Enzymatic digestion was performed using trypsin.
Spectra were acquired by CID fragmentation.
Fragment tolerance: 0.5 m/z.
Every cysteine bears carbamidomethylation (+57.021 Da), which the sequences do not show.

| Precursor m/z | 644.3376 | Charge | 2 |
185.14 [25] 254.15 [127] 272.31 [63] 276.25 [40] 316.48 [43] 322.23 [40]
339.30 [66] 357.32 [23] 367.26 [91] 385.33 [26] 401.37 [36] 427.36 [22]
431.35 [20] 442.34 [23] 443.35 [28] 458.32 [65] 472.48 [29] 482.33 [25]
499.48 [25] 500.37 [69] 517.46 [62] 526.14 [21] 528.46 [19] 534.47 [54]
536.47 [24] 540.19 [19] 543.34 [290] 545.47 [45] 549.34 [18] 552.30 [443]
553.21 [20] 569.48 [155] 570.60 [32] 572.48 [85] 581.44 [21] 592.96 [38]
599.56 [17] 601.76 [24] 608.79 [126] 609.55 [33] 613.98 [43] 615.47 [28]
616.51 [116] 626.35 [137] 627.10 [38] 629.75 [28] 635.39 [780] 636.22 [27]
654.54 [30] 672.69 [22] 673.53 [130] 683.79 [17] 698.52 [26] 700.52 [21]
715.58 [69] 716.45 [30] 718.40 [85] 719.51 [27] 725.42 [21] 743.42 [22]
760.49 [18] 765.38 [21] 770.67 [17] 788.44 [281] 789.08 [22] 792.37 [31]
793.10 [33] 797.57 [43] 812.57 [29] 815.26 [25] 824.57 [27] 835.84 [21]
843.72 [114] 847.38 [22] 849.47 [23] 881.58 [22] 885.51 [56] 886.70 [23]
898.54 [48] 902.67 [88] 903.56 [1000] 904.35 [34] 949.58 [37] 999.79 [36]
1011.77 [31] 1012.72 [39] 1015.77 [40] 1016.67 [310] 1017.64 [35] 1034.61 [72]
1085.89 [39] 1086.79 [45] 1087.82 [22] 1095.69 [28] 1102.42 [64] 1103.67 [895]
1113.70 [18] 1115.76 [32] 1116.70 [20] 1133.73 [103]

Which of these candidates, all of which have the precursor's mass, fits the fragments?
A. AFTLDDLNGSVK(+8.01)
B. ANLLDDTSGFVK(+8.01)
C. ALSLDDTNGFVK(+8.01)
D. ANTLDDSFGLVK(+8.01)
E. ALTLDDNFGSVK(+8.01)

(C)
Matched fragment ions of the b and y series: 4 for A, 9 for B, 19 for C, 6 for D and 10 for E.

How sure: 0.99
Fragment matches: b3-H2O or y2 254.15; b3 272.31; a4 357.32; b4-H2O 367.26; b4 385.33; y3 401.37; y4 458.32; a5 472.48; b5-H2O 482.33; b5 500.37; y10-H2O 2+ 543.34; y10 2+ 552.30; y5 572.48; y11 2+ 608.79; b6 615.47; p-H2O 2+ 635.39; y6 673.53; b7-H2O 698.52; y7 788.44; b8-H2O 812.57; y8-H2O 885.51; y8-H2O 13C 886.70; y8 903.56; y9 1016.67; b10 1034.61; y10 1103.67; b11 1133.73